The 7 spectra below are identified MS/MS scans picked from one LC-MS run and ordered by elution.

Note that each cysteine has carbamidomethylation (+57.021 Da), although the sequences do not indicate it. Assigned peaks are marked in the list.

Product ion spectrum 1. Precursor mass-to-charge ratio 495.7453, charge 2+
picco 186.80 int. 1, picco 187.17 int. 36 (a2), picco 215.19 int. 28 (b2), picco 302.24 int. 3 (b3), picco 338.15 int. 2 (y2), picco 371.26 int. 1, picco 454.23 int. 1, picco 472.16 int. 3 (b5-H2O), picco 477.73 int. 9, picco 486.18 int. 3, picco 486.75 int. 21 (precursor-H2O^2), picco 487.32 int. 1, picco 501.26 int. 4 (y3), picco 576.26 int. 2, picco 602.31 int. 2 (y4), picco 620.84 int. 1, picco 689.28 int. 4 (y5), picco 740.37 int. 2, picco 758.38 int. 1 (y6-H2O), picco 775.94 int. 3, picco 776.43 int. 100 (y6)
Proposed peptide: TISSTYYR
Probability correct: 0.99
Mods: none | Formula: C44H67N11O15 | Mass error: -5.8 ppm | Observed mass: 989.476 Da

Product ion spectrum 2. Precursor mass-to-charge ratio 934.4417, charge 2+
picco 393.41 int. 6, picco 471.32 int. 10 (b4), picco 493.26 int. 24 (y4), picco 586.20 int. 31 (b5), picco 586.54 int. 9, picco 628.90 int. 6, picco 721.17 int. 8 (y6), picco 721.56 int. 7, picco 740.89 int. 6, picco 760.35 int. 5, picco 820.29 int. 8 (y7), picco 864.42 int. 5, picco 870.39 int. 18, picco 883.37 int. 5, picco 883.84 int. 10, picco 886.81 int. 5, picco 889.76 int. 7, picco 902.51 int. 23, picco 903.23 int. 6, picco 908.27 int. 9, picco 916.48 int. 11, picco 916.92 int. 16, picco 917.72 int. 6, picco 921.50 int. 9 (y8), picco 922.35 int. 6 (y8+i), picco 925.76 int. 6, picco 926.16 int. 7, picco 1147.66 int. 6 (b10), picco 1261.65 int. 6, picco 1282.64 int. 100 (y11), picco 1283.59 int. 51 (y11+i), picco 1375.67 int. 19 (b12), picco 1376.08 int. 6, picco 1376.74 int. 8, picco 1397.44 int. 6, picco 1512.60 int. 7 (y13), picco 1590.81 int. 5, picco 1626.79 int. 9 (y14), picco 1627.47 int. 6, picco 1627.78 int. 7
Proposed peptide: IKNDDPTYTVLDASCR
Probability correct: 0.99
Mods: only the fixed ones | Formula: C78H126N22O29S | Mass error: -5.0 ppm | Observed mass: 1866.869 Da

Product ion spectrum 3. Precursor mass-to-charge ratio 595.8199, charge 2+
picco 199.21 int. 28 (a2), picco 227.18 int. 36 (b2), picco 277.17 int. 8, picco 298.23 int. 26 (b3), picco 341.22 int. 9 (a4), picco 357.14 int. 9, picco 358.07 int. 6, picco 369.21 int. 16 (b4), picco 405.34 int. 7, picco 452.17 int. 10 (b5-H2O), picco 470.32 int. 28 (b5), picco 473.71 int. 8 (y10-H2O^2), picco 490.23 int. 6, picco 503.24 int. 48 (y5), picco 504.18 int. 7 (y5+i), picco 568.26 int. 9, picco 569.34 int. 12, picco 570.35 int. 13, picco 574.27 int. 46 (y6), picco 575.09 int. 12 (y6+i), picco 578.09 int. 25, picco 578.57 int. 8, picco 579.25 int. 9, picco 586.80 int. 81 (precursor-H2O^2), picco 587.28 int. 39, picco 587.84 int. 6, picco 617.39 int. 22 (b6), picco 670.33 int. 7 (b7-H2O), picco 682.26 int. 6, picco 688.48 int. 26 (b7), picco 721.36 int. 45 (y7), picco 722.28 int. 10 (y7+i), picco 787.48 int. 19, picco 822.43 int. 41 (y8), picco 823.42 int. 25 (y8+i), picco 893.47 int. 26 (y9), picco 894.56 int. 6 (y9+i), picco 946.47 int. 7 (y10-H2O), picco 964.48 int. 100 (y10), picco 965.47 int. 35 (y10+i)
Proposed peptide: LIAATFAPDGSK
Probability correct: 0.99
Mods: none | Formula: C54H87N13O17 | Mass error: -7.6 ppm | Observed mass: 1189.625 Da

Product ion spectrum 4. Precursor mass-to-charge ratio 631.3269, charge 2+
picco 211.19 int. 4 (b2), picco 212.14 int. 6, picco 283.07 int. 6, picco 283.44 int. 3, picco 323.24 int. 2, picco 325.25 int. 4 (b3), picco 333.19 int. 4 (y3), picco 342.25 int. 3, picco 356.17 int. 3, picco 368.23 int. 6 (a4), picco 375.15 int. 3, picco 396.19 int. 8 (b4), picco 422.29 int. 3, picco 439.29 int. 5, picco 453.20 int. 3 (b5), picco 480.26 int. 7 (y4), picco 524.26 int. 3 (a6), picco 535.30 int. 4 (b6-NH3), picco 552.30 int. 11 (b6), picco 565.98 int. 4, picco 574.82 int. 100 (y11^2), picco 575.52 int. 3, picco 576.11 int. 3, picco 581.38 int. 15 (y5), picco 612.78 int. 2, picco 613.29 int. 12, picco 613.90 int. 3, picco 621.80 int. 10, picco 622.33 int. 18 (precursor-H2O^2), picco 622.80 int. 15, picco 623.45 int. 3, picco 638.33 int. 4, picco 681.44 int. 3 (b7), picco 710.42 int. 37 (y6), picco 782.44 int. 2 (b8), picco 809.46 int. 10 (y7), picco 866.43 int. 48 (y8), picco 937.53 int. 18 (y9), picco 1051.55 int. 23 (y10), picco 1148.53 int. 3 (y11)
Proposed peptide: IPNAGVETFTGR
Probability correct: 0.99
Mods: none | Formula: C55H88N16O18 | Mass error: -5.5 ppm | Observed mass: 1260.639 Da

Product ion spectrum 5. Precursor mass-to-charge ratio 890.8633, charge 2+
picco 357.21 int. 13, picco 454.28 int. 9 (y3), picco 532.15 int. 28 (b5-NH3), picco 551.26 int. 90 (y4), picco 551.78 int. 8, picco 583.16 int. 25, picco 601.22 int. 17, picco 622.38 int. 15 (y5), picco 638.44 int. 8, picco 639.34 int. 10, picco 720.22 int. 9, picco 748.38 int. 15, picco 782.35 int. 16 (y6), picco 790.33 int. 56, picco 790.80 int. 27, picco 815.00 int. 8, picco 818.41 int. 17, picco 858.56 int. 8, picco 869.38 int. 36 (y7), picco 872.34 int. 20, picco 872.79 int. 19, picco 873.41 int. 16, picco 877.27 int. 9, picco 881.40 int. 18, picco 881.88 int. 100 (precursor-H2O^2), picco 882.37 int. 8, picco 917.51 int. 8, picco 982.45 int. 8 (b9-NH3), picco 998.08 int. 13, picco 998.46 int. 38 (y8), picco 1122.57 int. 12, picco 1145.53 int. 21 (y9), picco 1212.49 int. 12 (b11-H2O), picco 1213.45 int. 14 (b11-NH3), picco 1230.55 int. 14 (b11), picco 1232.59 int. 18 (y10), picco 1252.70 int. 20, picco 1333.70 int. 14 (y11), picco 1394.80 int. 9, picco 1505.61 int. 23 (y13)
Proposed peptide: QFGDTSFESCAPFCK
Probability correct: 0.99
Mods: only the fixed ones | Formula: C77H109N19O26S2 | Mass error: -6.3 ppm | Observed mass: 1779.712 Da

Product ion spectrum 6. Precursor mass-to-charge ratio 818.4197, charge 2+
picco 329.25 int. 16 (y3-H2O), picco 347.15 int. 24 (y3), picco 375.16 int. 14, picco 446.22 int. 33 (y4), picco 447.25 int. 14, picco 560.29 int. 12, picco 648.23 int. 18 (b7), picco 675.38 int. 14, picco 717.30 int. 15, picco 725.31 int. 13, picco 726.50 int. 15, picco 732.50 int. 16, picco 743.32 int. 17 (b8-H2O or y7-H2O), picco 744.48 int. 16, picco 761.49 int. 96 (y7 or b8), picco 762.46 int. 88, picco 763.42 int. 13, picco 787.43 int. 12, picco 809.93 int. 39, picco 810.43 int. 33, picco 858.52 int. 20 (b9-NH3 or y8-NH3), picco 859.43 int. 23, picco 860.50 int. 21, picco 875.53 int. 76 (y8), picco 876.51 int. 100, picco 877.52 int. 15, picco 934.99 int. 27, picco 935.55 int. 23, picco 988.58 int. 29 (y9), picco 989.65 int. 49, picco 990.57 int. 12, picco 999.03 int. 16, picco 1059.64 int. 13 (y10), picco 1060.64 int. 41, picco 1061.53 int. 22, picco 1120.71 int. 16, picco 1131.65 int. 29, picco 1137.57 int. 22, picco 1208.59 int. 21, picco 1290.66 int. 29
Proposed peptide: STVAM(+15.99)AALNPFAVEAK
Probability correct: 0.90
Mods: oxidation on M5 | Formula: C72H118N18O23S | Mass error: -5.5 ppm | Observed mass: 1634.825 Da

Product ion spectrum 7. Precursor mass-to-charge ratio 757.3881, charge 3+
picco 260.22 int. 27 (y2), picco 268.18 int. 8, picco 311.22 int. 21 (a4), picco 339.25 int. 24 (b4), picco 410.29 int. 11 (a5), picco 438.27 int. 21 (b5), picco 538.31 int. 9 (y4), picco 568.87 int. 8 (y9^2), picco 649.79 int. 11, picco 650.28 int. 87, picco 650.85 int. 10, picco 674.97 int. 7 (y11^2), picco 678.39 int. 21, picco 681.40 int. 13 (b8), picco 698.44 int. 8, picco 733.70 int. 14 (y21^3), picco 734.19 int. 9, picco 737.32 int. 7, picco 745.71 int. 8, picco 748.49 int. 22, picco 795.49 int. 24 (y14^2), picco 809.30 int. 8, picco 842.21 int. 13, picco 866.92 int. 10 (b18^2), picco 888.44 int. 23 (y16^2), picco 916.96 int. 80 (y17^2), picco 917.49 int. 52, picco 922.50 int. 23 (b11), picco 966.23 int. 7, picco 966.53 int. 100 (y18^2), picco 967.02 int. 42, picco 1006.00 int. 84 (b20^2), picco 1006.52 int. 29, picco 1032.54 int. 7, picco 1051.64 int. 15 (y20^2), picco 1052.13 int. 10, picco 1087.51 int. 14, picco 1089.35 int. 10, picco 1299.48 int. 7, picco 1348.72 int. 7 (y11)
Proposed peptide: APGIVGGEGAIPDEVVRDYDLK
Probability correct: 0.90
Mods: none | Formula: C100H160N26O34 | Mass error: -7.3 ppm | Observed mass: 2269.142 Da

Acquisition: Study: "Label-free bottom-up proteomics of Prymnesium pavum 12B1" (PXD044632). Material from Prymnesium parvum was analysed. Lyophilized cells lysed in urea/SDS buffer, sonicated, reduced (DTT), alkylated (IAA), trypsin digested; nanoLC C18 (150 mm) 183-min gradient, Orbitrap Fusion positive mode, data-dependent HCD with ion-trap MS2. Sample conditions: strain: 12B1; material: lyophilized cell pellet; extract: tryptic peptides (urea/SDS lysate). Digestion protease: trypsin. The instrument in this experiment was Orbitrap Fusion; ions were fragmented by CID. MS2 resolution: low (0.5 m/z tolerance).